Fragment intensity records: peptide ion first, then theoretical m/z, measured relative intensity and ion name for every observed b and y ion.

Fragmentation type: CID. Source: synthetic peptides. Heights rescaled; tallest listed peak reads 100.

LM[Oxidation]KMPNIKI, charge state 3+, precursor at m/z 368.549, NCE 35
132.1019: 2% (y1)
244.1656: 4% (y4++)
260.1969: 4% (y2)
261.1267: 4% (b2)
292.6920: 7% (y5++)
389.2217: 2% (b3)
422.2597: 24% (y7++)
422.7246: 12% (b7++)
486.7721: 4% (b8++)
487.3239: 7% (y4)
495.7774: 100% (y8++)
520.2622: 2% (b4)
584.3766: 8% (y5)
715.4171: 2% (y6)
731.3578: 3% (b6)
844.4420: 1% (b7)

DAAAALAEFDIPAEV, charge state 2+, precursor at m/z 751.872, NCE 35
329.1456: 1% (b4)
400.1827: 4% (b5)
415.2187: 56% (y4)
513.2667: 11% (b6)
528.3028: 4% (y5)
584.3038: 7% (b7)
643.3297: 9% (y6)
713.3464: 19% (b8)
790.3981: 15% (y7)
860.4149: 8% (b9)
919.4407: 6% (y8)
975.4418: 8% (b10)
990.4778: 9% (y9)
1088.5259: 100% (b11)
1103.5619: 3% (y10)
1174.5990: 2% (y11)
1245.6361: 1% (y12)
1256.6157: 3% (b13)

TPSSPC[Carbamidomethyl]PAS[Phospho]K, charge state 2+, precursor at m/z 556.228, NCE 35
199.1077: 64% (b2)
286.1397: 10% (b3)
314.1112: 19% (y2)
321.6195: 76% (y5++)
370.1459: 36% (y6++)
373.1718: 69% (b4)
385.1483: 11% (y3)
413.6619: 19% (y7++)
457.1779: 100% (y8++)
470.2245: 37% (b5)
482.2010: 79% (y4)
505.7043: 83% (y9++)
630.2552: 56% (b6)
642.2317: 54% (y5)
727.3079: 18% (b7)
739.2844: 86% (y6)
798.3451: 29% (b8)
826.3165: 22% (y7)
913.3485: 39% (y8)
965.3434: 8% (b9)

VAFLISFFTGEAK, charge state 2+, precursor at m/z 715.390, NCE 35
218.1499: 2% (y2)
318.1812: 8% (b3)
404.2140: 4% (y4)
431.2653: 20% (b4)
500.2609: 13% (y9++)
505.2617: 7% (y5)
544.3494: 35% (b5)
630.3372: 28% (y11++)
631.3813: 34% (b6)
652.3301: 22% (y6)
665.8557: 3% (y12++)
778.4498: 11% (b7)
799.3985: 86% (y7)
886.4305: 100% (y8)
925.5182: 5% (b8)
999.5146: 36% (y9)
1026.5659: 4% (b9)
1083.5874: 2% (b10)
1112.5986: 9% (y10)
1212.6299: 9% (b11)
1259.6670: 4% (y11)
1283.6670: 2% (b12)

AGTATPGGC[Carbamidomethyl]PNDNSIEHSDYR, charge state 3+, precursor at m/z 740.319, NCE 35
338.1823: 9% (y2)
339.1537: 2% (y5++)
402.1983: 4% (b5)
560.7545: 1% (y9++)
723.8159: 2% (y12++)
832.3419: 2% (y14++)
860.8527: 5% (y15++)
909.3790: 100% (y16++)
941.3870: 9% (b19++)
959.9028: 14% (y17++)
995.4214: 2% (y18++)

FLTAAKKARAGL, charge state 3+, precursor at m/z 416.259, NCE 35
261.1598: 7% (b2)
308.2005: 2% (y6++)
372.2480: 2% (y7++)
407.7665: 1% (y8++)
443.2851: 4% (y9++)
487.2987: 2% (y5)
494.3085: 100% (b9++)
550.3510: 10% (y11++)
615.3937: 1% (y6)

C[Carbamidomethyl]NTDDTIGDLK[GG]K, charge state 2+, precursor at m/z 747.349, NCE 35
275.0808: 21% (b2)
376.1285: 11% (b3)
389.2507: 19% (y2)
444.7611: 3% (y7++)
491.1555: 10% (b4)
502.3347: 36% (y3)
559.7880: 8% (y9++)
606.1824: 19% (b5)
610.3119: 7% (y10++)
617.3617: 12% (y4)
667.3333: 10% (y11++)
674.3832: 100% (y5)
707.2301: 19% (b6)
787.4672: 24% (y6)
820.3141: 15% (b7)
877.3356: 4% (b8)
888.5149: 31% (y7)
992.3625: 13% (b9)
1003.5419: 26% (y8)
1105.4467: 6% (b10)
1118.5688: 20% (y9)
1219.6165: 24% (y10)
1347.5845: 11% (b11)